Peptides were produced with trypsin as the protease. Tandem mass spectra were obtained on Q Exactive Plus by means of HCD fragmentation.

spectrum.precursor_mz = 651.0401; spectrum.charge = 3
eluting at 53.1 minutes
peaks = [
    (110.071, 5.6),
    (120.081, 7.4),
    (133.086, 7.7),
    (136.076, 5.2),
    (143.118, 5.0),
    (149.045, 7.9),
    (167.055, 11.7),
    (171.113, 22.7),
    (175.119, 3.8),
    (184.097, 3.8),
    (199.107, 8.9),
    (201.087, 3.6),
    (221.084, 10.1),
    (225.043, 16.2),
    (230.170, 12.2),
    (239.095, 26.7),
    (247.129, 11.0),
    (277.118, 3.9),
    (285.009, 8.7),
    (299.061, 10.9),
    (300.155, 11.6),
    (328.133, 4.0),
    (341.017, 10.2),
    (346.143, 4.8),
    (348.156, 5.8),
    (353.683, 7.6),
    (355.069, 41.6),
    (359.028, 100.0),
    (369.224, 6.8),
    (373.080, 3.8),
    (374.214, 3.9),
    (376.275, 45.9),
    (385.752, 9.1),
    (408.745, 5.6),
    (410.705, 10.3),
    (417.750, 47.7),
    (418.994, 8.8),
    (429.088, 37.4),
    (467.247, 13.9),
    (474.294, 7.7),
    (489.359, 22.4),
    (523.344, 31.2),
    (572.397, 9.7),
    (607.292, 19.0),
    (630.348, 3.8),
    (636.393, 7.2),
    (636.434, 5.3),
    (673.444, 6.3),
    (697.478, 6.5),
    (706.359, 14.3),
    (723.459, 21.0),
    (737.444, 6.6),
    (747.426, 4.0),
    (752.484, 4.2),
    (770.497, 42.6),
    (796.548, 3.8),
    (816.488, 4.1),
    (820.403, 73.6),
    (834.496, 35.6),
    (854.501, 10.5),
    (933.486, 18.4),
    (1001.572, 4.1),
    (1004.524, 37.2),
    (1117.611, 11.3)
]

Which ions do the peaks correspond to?
120.08 [imm(F)] | 230.17 [cleaved tag] | 328.13 [internal-PTM[Oxidation]-18] | 346.14 [internal-PTM[Oxidation]] | 369.22 [y4^2] | 376.28 [y1] | 385.75 [y5-64^2] | 408.75 [y5-18^2] | 417.75 [y5^2] | 474.29 [y6^2] | 489.36 [y2] | 572.40 [y3-64] | 607.29 [b3] | 636.39 [y3] | 673.44 [y4-64] | 706.36 [b4] | 737.44 [y4] | 770.50 [y5-64] | 816.49 [y5-18] | 820.40 [b5] | 834.50 [y5] | 933.49 [b6] | 1004.52 [b7] | 1117.61 [b8]

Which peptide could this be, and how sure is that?
[TMT6plex]-FDDVNLALPTM[Oxidation]LK[TMT6plex]
P(correct): 99%
Alternatives: none in contention

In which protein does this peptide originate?
UDP-N-acetylmuramate--L-alanine ligase (murC, A0ABX6NFP6), residues 419 to 431.

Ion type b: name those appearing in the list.
b3, b4, b5, b6, b7 and b8.